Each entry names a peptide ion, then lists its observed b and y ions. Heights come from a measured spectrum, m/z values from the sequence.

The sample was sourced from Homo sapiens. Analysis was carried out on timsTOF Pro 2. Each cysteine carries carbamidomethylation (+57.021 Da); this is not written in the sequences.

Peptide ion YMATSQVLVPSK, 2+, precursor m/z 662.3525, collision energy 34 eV
add_peak(234.145, 224) y2
add_peak(295.111, 595) b2
add_peak(331.198, 1000) y3
add_peak(366.148, 464) b3
add_peak(430.266, 599) y4
add_peak(543.350, 110) y5
add_peak(554.228, 224) b5
add_peak(642.419, 388) y6
add_peak(682.286, 236) b6
add_peak(770.477, 198) y7
add_peak(781.355, 304) b7
add_peak(857.509, 236) y8
add_peak(894.439, 105) b8
add_peak(958.557, 388) y9
add_peak(993.507, 215) b9
add_peak(1029.594, 316) y10
add_peak(1160.634, 312) y11

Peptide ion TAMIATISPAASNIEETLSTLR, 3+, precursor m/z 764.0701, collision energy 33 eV
add_peak(589.367, 884) y5
add_peak(690.414, 783) y6
add_peak(702.385, 333) b7
add_peak(789.417, 1000) b8
add_peak(794.912, 986) y15^2
add_peak(819.457, 377) y7
add_peak(937.497, 812) y18^2
add_peak(948.500, 638) y8
add_peak(1061.584, 826) y9
add_peak(1175.627, 363) y10

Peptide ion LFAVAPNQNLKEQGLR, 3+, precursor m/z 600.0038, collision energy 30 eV
add_peak(261.160, 103) b2
add_peak(288.203, 182) y2
add_peak(332.197, 202) b3
add_peak(431.265, 105) b4
add_peak(473.283, 174) y4
add_peak(543.307, 142) y9^2
add_peak(600.328, 159) y10^2
add_peak(602.326, 148) y5
add_peak(648.855, 1000) y11^2
add_peak(684.373, 863) y12^2
add_peak(730.421, 131) y6
add_peak(733.907, 150) y13^2
add_peak(755.904, 161) b14^2
add_peak(769.426, 470) y14^2
add_peak(842.960, 210) y15^2
add_peak(843.505, 64) y7
add_peak(957.548, 86) y8
add_peak(1068.584, 152) b10
add_peak(1085.606, 131) y9
add_peak(1199.649, 103) y10
add_peak(1296.702, 114) y11
add_peak(1367.739, 69) y12
add_peak(1466.807, 19) y13